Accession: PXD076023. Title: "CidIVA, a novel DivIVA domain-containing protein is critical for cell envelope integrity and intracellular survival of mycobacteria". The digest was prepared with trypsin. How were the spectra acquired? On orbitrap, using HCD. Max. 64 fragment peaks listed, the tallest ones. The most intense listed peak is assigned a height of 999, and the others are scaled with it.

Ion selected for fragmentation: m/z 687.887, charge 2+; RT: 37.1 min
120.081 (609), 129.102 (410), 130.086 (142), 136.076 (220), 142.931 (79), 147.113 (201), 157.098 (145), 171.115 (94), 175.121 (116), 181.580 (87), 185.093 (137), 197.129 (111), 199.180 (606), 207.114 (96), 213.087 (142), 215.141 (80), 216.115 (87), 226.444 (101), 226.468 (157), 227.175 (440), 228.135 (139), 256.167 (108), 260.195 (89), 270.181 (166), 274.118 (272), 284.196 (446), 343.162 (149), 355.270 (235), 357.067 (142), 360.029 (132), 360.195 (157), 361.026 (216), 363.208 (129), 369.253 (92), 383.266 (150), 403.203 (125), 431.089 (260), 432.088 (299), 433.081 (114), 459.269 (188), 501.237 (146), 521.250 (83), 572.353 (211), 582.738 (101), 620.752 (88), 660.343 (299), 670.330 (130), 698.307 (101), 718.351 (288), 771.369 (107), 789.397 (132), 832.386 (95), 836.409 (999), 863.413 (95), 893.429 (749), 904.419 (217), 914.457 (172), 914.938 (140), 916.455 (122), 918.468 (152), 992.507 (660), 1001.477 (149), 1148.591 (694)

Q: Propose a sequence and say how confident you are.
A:
  IIGVVGPAFSGETK [very strong]

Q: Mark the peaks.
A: y8 836.409, y9 893.429, y12 1148.591, y10 992.507, F immonium 120.081, a2 199.180, b3 284.196, b2 227.175, y1-H2O 129.102, a4 355.270, y1 147.113, internal IGV 270.181, b4 383.266, internal GV 157.098, y1-NH3 130.086, internal GVV 256.167, y5 521.250